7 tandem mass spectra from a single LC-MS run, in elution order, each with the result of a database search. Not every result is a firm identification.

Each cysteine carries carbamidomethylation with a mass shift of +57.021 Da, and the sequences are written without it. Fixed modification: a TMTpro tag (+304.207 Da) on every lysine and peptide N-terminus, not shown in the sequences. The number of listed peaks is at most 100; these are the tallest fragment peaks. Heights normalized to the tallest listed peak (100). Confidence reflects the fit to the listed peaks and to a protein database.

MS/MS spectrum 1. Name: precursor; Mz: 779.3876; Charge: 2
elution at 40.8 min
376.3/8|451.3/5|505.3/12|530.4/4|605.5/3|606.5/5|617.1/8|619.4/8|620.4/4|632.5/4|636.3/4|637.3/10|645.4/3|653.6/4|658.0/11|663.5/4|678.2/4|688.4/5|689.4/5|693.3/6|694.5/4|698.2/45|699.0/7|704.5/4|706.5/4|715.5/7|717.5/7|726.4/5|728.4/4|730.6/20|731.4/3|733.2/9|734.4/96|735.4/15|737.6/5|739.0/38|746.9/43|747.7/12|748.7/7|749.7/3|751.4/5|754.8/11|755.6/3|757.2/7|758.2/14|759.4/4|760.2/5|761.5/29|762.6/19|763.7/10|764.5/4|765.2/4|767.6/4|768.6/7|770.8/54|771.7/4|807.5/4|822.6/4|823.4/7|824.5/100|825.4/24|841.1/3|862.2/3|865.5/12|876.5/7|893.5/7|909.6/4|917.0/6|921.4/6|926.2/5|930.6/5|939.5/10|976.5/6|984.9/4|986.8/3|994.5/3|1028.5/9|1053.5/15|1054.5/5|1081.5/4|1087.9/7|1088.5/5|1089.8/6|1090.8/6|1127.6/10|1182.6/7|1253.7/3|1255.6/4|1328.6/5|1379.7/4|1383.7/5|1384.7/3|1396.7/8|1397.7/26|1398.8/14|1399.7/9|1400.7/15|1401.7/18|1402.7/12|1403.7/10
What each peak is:
530.4  y4
824.5  y6 +MY
939.5  y7 +N[Deamidated]
1053.5  y8 +N
1182.6  y9 +E
376.3  b1 +A
505.3  b2 +E
619.4  b3 +N
734.4  b4 +N[Deamidated]
865.5  b5 +M
1028.5  b6 +Y
1127.6  b7 +V
1255.6  b8 +Q
1383.7  b9 +Q
807.5  y6-NH3
921.4  y7-H2O
770.8  precursor-H2O++
620.4  b3 isotope
735.4  b4 isotope
825.4  y6 isotope
1054.5  y8 isotope
1384.7  b9 isotope
Proposed peptide: AENN[Deamidated]MYVQQR - 99%
Monoisotopic mass: 1556.7578 Da
Mass error: +1.8 ppm
Share of listed intensity explained: 39%
Bond coverage: 9 of 9

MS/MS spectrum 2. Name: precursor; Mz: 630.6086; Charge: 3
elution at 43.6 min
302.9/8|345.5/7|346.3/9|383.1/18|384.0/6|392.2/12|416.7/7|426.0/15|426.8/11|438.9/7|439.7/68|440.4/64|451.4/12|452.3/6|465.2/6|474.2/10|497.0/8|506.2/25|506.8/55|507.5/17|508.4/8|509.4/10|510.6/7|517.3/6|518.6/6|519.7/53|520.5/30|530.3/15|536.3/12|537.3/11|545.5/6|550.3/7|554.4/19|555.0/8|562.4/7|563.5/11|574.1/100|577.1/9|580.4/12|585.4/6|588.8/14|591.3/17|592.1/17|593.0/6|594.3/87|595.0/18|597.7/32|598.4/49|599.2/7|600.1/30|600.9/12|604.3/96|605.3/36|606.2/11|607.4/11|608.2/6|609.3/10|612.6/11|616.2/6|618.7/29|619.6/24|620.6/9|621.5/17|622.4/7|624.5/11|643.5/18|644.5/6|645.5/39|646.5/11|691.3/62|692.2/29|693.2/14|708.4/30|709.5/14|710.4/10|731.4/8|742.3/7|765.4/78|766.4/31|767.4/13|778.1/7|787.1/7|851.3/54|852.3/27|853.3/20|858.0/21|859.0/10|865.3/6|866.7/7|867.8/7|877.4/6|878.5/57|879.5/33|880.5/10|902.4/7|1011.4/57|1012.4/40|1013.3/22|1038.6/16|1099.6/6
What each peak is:
392.2  y3 +GCR
604.3  y5 +PD
302.9  y5++
691.3  y6 +S
346.3  y6++
851.3  y7 +C
1011.4  y8 +C
506.2  y8++
465.2  b1 +C
536.3  b2 +A
708.4  b4 +TA
765.4  b5 +G
878.5  b6 +I
1038.6  b7 +C
519.7  b7++
600.1  b8++ +C
643.5  b9++ +S
778.1  b12++ +PDG
858.0  b13++ +C
624.5  precursor-H2O+++
605.3  y5 isotope
692.2  y6 isotope
709.5  b4 isotope
766.4  b5 isotope
852.3  y7 isotope
879.5  b6 isotope
1012.4  y8 isotope
Proposed peptide: CATAGICCSPDGCR selected as M+1 - 99%
Monoisotopic mass: 1887.8020 Da
Share of listed intensity explained: 42%
Bond coverage: 11 of 13

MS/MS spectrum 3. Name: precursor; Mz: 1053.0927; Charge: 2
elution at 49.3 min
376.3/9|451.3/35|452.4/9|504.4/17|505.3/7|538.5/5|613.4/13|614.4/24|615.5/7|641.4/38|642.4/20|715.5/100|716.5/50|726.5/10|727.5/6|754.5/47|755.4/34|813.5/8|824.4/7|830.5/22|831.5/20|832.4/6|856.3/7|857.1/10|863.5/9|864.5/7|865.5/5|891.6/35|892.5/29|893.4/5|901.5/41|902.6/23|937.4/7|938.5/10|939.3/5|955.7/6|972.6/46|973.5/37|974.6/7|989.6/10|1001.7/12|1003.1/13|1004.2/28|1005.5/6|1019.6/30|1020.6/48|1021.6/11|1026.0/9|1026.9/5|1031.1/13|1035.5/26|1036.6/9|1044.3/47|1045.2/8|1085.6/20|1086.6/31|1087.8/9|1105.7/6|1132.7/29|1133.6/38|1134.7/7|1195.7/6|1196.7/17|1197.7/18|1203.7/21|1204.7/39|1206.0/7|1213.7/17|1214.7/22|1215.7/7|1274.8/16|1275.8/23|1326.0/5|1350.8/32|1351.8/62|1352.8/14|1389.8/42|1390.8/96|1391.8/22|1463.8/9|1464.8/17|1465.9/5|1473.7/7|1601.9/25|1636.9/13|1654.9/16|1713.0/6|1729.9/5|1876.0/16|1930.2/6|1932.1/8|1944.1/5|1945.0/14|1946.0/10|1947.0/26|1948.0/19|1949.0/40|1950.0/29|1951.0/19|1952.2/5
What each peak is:
451.3  y1 +K
614.4  y2 +Y
715.5  y3 +T
830.5  y4 +D
901.5  y5 +A
972.6  y6 +A
1085.6  y7 +L
1214.7  y8 +Q[Deamidated]
1351.8  y9 +H
1464.8  y10 +L
1601.9  y11 +H
1729.9  y12 +Q
376.3  b1 +A
504.4  b2 +Q
641.4  b3 +H
754.5  b4 +L
891.6  b5 +H
1020.6  b6 +Q[Deamidated]
1133.6  b7 +L
1204.7  b8 +A
1275.8  b9 +A
1390.8  b10 +D
1654.9  b12 +TY
813.5  y4-NH3
1196.7  y8-H2O
1197.7  y8-NH3
1713.0  y12-NH3
1473.7  b11-H2O
1636.9  b12-H2O
613.4  a3
726.5  a4
863.5  a5
1105.7  a7
1463.8  a11
1044.3  precursor-H2O++
452.4  y1 isotope
505.3  b2 isotope
615.5  y2 isotope
642.4  b3 isotope
716.5  y3 isotope
902.6  y5 isotope
1021.6  b6 isotope
1134.7  b7 isotope
1215.7  y8 isotope
1352.8  y9 isotope
1391.8  b10 isotope
1465.9  y10 isotope
Proposed peptide: AQHLHQ[Deamidated]LAADTYK - 80%; AQHLHQLAADTYK selected as M+1 - 5%
Deamidation and a 13C precursor both add about 1 Da.

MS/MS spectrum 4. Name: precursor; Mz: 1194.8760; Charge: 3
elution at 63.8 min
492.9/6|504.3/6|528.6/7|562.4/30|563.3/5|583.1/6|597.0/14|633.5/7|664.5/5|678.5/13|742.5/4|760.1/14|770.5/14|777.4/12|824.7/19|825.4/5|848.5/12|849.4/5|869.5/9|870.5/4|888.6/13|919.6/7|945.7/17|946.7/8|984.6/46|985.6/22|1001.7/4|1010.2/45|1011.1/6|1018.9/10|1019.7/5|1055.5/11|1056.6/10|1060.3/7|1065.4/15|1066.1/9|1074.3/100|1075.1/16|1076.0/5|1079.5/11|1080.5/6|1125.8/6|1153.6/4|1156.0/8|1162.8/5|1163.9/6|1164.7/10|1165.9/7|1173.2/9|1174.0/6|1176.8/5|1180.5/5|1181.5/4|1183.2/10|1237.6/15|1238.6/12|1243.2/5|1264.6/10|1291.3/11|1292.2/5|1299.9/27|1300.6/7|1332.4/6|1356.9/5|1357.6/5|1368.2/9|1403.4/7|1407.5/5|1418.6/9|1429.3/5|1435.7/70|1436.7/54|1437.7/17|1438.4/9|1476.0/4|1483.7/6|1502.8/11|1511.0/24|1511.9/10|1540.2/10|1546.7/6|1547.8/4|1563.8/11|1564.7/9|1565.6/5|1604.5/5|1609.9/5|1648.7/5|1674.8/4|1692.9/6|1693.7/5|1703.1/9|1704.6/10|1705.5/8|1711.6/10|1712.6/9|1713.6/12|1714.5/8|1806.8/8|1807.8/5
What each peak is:
504.3  y5
777.4  y7 +CI
848.5  y8 +A
919.6  y9 +A
1079.5  y10 +C
1180.5  y11 +T
1237.6  y12 +G
1435.7  y14 +PT
1563.8  y15 +Q
1692.9  y16 +E
1264.6  y22++
1357.6  y24++ +DA
562.4  b3 +AAD
633.5  b4 +A
770.5  b5 +H
869.5  b6 +V
984.6  b7 +D
492.9  b7++
1055.5  b8 +A
597.0  b9++ +H
678.5  b10++ +Y
760.1  b11++ +Y
824.7  b12++ +E
888.6  b13++ +Q
1010.2  b15++ +N[Deamidated]E
1074.3  b16++ +Q
1368.2  b22++
1483.7  b24++ +AC
1540.2  b25++ +I
1418.6  y14-NH3
1546.7  y15-NH3
1674.8  y16-H2O
1291.3  y23-H2O++
742.5  a5
1164.7  b18-H2O++ or a9
563.3  b3 isotope
849.4  y8 isotope
870.5  b6 isotope
985.6  b7 isotope
1080.5  y10 isotope
1181.5  y11 isotope
1238.6  y12 isotope
1436.7  y14 isotope
1547.8  y15-NH3 isotope
1564.7  y15 isotope
1693.7  y16 isotope
Proposed peptide: AADAHVDAHYYEQN[Deamidated]EQPTGTCAACITGGNR - 60%; AADAHVDAHYYEQNEQ[Deamidated]PTGTCAACITGGNR - 20%; AADAHVDAHYYEQNEQPTGTCAACITGGNR selected as M+1 - 10%; AADAHVDAHYYEQ[Deamidated]NEQPTGTCAACITGGNR - 5%

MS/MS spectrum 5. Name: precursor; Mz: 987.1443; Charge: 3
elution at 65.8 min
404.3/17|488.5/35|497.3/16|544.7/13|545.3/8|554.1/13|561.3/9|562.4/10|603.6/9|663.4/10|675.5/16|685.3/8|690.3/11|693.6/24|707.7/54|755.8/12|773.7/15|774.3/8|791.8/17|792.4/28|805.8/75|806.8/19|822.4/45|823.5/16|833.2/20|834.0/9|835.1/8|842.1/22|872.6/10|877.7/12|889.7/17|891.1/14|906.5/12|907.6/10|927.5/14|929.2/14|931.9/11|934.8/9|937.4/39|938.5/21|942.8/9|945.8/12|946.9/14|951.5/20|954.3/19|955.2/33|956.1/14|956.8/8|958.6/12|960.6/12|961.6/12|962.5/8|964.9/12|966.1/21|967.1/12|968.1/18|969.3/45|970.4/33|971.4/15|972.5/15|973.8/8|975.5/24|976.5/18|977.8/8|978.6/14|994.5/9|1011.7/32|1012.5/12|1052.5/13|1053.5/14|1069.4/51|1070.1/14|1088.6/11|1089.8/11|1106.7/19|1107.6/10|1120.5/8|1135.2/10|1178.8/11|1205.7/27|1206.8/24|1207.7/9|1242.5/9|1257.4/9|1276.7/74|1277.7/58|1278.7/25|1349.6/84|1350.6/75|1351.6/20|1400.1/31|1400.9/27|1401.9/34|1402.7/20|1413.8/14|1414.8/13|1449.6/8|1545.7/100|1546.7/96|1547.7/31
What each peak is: nothing assigned
Proposed peptide: unassigned

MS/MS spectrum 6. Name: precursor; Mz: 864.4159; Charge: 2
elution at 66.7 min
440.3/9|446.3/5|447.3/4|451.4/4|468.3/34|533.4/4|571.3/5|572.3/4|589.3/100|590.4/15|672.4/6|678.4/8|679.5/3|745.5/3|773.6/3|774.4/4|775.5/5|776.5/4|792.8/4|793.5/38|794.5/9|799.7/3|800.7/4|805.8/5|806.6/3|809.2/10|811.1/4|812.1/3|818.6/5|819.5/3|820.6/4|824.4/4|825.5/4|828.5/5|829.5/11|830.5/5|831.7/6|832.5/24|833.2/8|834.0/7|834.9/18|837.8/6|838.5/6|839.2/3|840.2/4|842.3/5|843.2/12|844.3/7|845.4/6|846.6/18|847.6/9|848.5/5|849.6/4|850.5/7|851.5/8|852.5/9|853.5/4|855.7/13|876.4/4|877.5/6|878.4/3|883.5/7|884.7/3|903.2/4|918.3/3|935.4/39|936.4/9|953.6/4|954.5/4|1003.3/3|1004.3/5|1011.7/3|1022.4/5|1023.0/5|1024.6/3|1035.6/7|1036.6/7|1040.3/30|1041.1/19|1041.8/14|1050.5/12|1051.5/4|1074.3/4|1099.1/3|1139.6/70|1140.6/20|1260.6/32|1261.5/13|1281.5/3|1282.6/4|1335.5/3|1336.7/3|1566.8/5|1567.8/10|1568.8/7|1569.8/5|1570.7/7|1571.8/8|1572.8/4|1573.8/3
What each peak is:
589.3  y5
935.4  y8 +CAD
1050.5  y9 +N[Deamidated]
1260.6  y11 +PL
468.3  b1 +Y
678.4  b3 +PL
793.5  b4 +N[Deamidated]
953.6  b5 +C
1024.6  b6 +A
1139.6  b7 +D
440.3  a1
855.7  precursor-H2O++
590.4  y5 isotope
679.5  b3 isotope
794.5  b4 isotope
1051.5  y9 isotope
1140.6  b7 isotope
1261.5  y11 isotope
Proposed peptide: YPLN[Deamidated]CADPTSER - 99%
Monoisotopic mass: 1726.8157 Da
Mass error: +0.9 ppm
Share of listed intensity explained: 45%
Bond coverage: 6 of 11

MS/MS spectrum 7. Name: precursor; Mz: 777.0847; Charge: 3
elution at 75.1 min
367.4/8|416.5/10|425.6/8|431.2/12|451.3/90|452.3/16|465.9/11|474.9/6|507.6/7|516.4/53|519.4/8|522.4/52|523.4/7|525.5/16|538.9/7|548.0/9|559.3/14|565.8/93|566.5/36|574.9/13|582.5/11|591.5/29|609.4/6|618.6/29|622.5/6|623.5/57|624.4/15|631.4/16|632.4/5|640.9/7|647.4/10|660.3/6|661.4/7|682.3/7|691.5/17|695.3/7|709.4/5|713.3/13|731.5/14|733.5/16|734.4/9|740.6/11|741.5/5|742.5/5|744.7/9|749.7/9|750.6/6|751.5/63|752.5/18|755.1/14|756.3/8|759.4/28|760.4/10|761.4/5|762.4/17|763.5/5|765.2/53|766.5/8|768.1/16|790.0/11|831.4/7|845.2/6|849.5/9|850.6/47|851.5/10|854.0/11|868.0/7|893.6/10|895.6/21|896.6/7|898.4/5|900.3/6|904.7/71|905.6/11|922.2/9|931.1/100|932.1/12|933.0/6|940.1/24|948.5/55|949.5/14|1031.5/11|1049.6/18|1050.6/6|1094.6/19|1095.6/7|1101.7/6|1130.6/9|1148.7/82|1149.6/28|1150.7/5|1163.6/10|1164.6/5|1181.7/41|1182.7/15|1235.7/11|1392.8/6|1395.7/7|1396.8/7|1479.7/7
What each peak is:
451.3  y1 +K
522.4  y2 +A
623.5  y3 +T
751.5  y4 +Q
850.6  y5 +V
1094.6  y7 +N[Deamidated]E
548.0  y7++
1181.7  y8 +S
591.5  y8++
640.9  y9++ +V
691.5  y10++ +T
519.4  b2 +DV
647.4  b3 +Q
762.4  b4 +D
849.5  b5 +S
948.5  b6 +V
1049.6  b7 +T
1148.7  b8 +V
574.9  b8++
1235.7  b9 +S
618.6  b9++
1479.7  b11 +N[Deamidated]E
740.6  b11++
790.0  b12++ +V
854.0  b13++ +Q
904.7  b14++ +T
940.1  b15++ +A
733.5  y4-H2O
1163.6  y8-H2O
582.5  y8-H2O++
831.4  b5-H2O
1031.5  b7-H2O
1130.6  b8-H2O
565.8  b8-H2O++
609.4  b9-H2O++
731.5  b11-H2O++
895.6  b14-H2O++
931.1  b15-H2O++
452.3  y1 isotope
523.4  y2 isotope
624.4  y3 isotope
734.4  y4-H2O isotope
752.5  y4 isotope
763.5  b4 isotope
851.5  y5 isotope
949.5  b6 isotope
1050.6  b7 isotope
1095.6  y7 isotope
1149.6  b8 isotope
1182.7  y8 isotope
Proposed peptide: DVQDSVTVSN[Deamidated]EVQTAK - 95%
Monoisotopic mass: 2328.2306 Da
Mass error: +0.7 ppm
Share of listed intensity explained: 70%
Bond coverage: 13 of 15

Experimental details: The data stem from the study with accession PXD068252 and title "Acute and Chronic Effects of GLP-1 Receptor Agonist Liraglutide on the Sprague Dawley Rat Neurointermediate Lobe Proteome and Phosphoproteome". Sampled organism(s): Rattus norvegicus. Study of how the GLP-1 receptor agonist liraglutide changes the proteome and phosphoproteome of the rat neurointermediate lobe of the pituitary. Male and female rats received liraglutide or saline vehicle, either once (4 h) or daily for 14 days. Samples were TMT-labelled, pooled and fractionated. Sample conditions: material: neurointermediate lobe of pituitary; strain: Sprague Dawley; fraction: 12. The proteins had been digested by trypsin. Mass spectrometer Orbitrap Fusion Lumos, fragmentation CID. Fragment m/z values are accurate only to about 0.5.